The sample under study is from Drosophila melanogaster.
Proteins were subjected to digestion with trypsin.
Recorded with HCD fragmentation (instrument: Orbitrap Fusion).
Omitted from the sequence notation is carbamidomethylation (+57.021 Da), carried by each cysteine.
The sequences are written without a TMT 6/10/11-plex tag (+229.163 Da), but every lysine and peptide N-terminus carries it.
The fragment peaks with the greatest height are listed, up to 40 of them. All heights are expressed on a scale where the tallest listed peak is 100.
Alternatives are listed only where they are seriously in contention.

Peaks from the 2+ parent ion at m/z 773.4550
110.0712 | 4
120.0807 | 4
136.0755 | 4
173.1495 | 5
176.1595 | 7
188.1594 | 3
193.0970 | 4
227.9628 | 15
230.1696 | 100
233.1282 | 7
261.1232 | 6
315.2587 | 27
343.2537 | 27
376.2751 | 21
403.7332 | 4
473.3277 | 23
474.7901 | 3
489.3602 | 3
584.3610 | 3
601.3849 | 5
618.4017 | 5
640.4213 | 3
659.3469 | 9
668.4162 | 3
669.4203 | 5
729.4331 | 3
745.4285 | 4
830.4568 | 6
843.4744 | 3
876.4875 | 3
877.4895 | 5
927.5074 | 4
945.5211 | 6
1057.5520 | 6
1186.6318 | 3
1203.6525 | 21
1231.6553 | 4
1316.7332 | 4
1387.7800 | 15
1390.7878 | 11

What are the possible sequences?
IPYLNDQPK
Probability: 99%

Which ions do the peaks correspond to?
230.17 tag ion; 343.25 b1; 315.26 a1; 473.33 y2; 1203.65 y8; 376.28 y1; 830.46 y5; 945.52 b6; 601.38 y3; 136.08 imm. Y; 927.51 b6-H2O; 584.36 y3-NH3; 1186.63 y8-NH3